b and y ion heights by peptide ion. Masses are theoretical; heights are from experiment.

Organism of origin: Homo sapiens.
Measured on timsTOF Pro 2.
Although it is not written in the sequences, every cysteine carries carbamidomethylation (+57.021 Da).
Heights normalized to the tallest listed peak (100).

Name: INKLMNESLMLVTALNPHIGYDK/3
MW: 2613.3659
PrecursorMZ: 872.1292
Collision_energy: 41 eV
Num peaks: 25
356.229 29 b(3)
415.214 58 y(7)²⁺
469.313 13 b(4)
482.225 82 y(4)
522.281 81 b(9)²⁺
528.777 27 y(9)²⁺
587.802 31 b(10)²⁺
595.309 28 y(5)
600.354 12 b(5)
614.820 67 y(11)²⁺
644.344 33 b(11)²⁺
664.354 41 y(12)²⁺
732.367 53 y(6)
930.471 13 b(8)
943.463 25 y(8)
1010.540 29 b(18)²⁺
1043.555 28 b(9)
1056.547 12 y(9)
1073.537 25 y(19)²⁺
1127.584 46 y(10)
1174.596 59 b(10)
1228.632 100 y(11)
1287.680 40 b(11)
1327.700 12 y(12)
1440.785 12 y(13)

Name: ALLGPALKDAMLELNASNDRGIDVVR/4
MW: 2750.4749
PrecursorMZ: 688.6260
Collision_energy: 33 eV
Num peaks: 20
355.234 21 b(4)
373.256 90 y(3)
407.748 75 y(7)²⁺
452.287 44 b(5)
522.283 98 y(9)²⁺
523.324 100 b(6)
565.799 40 y(10)²⁺
601.318 96 y(11)²⁺
658.339 85 y(12)²⁺
658.388 50 y(6)
714.881 58 y(13)²⁺
779.403 88 y(14)²⁺
835.945 40 y(15)²⁺
879.530 48 b(9)
901.465 98 y(16)²⁺
936.983 42 y(17)²⁺
950.567 19 b(10)
994.497 62 y(18)²⁺
1058.544 19 y(19)²⁺
1081.607 69 b(11)

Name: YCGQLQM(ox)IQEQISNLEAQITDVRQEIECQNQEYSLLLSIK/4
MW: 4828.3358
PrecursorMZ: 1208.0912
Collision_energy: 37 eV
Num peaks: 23
260.197 32 y(2)
347.229 75 y(3)
460.313 34 y(4)
573.397 32 y(5)
622.265 34 b(5)
718.393 34 y(12)²⁺
773.513 82 y(7)
798.409 100 y(13)²⁺
936.576 15 y(8)
1065.619 32 y(9)
1138.502 32 b(9)
1193.678 16 y(10)
1233.121 37 y(20)²⁺
1283.645 91 y(21)²⁺
1307.721 40 y(11)
1404.216 50 y(23)²⁺
1435.779 32 y(12)
1496.711 15 b(25)²⁺
1508.687 32 b(12)
1553.253 32 b(26)²⁺
1617.774 68 b(27)²⁺
1617.819 16 y(27)²⁺
1661.335 15 y(28)²⁺

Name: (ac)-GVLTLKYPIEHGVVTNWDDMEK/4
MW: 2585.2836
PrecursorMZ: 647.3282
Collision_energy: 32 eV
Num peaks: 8
407.196 44 y(3)
522.223 68 y(4)
618.782 100 y(10)²⁺
637.250 95 y(5)
647.293 68 y(11)²⁺
817.482 20 b(7)
823.329 48 y(6)
1038.420 18 y(8)

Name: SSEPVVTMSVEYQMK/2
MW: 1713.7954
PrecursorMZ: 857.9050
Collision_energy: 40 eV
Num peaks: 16
278.153 53 y(2)
304.114 33 b(3)
401.167 25 b(4)
406.212 19 y(3)
500.235 58 b(5)
569.275 23 y(4)
599.304 41 b(6)
698.318 63 y(5)
700.351 23 b(7)
797.386 36 y(6)
884.418 13 y(7)
1015.459 23 y(8)
1116.506 100 y(9)
1215.575 42 y(10)
1314.643 8 y(11)
1411.696 18 y(12)

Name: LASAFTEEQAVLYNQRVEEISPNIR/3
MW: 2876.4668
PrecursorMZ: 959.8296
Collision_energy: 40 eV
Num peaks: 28
272.160 100 b(3)
343.198 62 b(4)
490.266 60 b(5)
499.299 11 y(4)
586.331 30 y(5)
591.314 28 b(6)
699.415 13 y(6)
720.356 45 b(7)
727.889 30 y(12)²⁺
809.421 43 y(13)²⁺
828.457 90 y(7)
849.399 29 b(8)
865.963 56 y(14)²⁺
915.497 11 y(15)²⁺
951.016 62 y(16)²⁺
957.500 11 y(8)
977.457 66 b(9)
1015.045 47 y(17)²⁺
1048.495 39 b(10)
1056.568 23 y(9)
1079.566 45 y(18)²⁺
1144.088 68 y(19)²⁺
1146.579 66 b(20)²⁺
1147.563 13 b(11)
1194.611 74 y(20)²⁺
1268.146 61 y(21)²⁺
1303.664 11 y(22)²⁺
1347.180 11 y(23)²⁺